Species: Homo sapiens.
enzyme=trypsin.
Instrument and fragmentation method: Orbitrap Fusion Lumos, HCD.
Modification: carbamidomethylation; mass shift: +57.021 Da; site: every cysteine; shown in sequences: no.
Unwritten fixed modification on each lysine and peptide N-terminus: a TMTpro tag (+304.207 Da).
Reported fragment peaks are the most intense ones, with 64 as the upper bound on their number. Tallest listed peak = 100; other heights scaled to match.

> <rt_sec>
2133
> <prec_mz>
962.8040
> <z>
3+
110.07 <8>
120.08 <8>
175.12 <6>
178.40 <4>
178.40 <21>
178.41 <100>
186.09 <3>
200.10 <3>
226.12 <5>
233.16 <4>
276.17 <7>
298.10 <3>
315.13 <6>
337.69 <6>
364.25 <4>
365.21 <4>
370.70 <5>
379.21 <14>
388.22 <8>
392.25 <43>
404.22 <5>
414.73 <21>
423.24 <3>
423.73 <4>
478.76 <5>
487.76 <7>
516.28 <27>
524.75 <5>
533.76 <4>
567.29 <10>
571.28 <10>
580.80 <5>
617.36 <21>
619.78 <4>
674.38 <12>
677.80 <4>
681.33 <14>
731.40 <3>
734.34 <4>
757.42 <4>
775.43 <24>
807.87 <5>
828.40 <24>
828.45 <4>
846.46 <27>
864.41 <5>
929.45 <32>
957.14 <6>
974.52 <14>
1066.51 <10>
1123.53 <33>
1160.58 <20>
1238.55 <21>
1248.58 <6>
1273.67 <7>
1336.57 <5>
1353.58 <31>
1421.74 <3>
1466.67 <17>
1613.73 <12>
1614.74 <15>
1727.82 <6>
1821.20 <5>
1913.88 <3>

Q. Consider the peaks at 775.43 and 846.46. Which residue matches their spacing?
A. A gap of 71.03 fits alanine (A), residue mass 71.04.

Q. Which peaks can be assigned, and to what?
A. y1 175.12, y2 276.17, y3 404.22, y4 567.29, y5 681.33, y6 828.40, y7 929.45, y8 1066.51, y8^2 533.76, y9 1123.53, y10 1238.55, y10^2 619.78, y11 1353.58, y12 1466.67, y13 1613.73, b1 392.25, b3 617.36, b4 674.38, b5 775.43, b6 846.46, b7 974.52, b9 1160.58, b10 1273.67, y8-18^2 524.75, b5-18 757.42, b6-18 828.45, a1 364.25, parent-17^3 957.14, int QG 186.09, int AQ 200.10, int PQ 226.12, int QGE 315.13, immonium H 110.07, immonium F 120.08, y13 iso1 1614.74

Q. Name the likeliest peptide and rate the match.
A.
  SPQGTAQGELFLDDGHTFNYQTR [high]